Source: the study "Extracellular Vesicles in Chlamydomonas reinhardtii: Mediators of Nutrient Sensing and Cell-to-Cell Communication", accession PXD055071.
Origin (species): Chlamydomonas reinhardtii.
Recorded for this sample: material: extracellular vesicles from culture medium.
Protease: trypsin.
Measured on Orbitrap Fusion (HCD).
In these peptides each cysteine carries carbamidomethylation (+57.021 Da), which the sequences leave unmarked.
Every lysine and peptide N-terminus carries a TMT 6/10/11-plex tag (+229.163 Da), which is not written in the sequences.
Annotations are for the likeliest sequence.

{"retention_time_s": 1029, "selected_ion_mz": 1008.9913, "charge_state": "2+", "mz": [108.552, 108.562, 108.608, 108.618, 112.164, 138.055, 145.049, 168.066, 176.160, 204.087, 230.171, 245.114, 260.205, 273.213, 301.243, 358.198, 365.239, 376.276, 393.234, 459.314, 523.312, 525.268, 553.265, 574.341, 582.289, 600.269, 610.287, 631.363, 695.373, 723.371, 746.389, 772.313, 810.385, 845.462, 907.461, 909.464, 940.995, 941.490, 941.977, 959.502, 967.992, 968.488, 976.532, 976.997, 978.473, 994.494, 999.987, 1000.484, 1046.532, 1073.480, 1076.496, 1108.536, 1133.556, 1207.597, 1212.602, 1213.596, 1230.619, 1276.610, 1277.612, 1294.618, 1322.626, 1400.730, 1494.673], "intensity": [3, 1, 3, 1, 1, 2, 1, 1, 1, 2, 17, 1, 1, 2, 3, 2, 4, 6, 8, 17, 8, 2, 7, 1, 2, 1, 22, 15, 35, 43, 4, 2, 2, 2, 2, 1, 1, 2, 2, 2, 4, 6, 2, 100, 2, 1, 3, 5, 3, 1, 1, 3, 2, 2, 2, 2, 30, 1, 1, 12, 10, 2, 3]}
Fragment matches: cleaved tag (230.17), a1 (365.24), y1 (376.28), b1 (393.23), y2-CH4SO (459.31), y2 (523.31), a2 (525.27), b2 (553.27), y3-CH4SO (574.34), a3 (582.29), b3 (610.29), y4-CH4SO (631.36), a4 (695.37), b4 (723.37), y5-CH4SO (746.39), y5 (810.39), y6-CH4SO (845.46), b6 (907.46), y6 (909.46), y7-CH4SO (959.50), precursor-CH4SO²⁺ (977.00), b7 (994.49), precursor-H2O²⁺ (999.99), precursor-NH3²⁺ (1000.48), y8-CH4SO (1046.53), b8 (1108.54), b9 (1207.60), y10-CH4SO (1230.62), y10-H2O (1276.61), y10-H2O iso1 (1277.61), y10 (1294.62), b10 (1322.63), y12-CH4SO (1400.73), b12 (1494.67)
Possible peptides:
* YCGIPSSNVDGDM(+15.99)K [very strong, 99%]
Chemical formula: C79[13C]8H139N19[15N]2O29S2 | Precursor mass error: -0.9 ppm | Explained intensity: 87% | Bonds covered: 11 of 13 | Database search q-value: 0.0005 | Protein match: Uncharacterized protein (CHLRE_09g406600v5, A8J7S1) | Observed mass: 2015.968 Da